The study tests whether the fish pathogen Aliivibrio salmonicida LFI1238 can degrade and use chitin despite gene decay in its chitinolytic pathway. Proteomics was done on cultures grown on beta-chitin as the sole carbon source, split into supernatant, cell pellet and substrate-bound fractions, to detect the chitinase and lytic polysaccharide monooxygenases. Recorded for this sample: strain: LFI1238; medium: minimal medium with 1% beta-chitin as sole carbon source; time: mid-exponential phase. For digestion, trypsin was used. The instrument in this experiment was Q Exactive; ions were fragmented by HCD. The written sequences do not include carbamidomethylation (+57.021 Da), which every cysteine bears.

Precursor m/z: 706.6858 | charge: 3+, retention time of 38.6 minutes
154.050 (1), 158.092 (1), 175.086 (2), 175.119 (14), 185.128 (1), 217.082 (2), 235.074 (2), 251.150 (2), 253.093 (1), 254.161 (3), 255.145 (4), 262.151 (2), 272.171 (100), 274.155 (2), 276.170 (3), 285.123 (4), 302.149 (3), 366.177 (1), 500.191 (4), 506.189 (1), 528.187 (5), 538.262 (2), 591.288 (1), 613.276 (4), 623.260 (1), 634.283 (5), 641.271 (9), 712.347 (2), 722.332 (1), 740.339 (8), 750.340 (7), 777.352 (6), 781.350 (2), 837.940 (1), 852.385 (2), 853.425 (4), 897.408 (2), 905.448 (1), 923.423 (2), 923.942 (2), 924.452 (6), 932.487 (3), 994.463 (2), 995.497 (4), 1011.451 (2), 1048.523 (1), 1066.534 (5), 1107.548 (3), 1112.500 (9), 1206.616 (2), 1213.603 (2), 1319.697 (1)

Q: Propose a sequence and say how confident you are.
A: GSMDHLVIAAAFKGEGFDPR
Confidence: high, 99%

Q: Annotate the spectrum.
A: 158.09 is y1-NH3, 175.12 is y1, 185.13 is IA internal, 251.15 is HL internal, 253.09 is DH internal, 254.16 is y2-H2O, 255.15 is y2-NH3, 272.17 is y2, 276.17 is FK internal, 366.18 is DHL internal, 500.19 is a5, 528.19 is b5, 591.29 is y5, 613.28 is a6, 623.26 is b6-H2O, 641.27 is b6, 712.35 is a7, 722.33 is b7-H2O, 740.34 is b7, 777.35 is y7, 853.43 is b8, 905.45 is y8, 923.94 is b18²⁺, 924.45 is b9, 995.50 is b10, 1048.52 is b11-H2O, 1066.53 is b11, 1213.60 is b12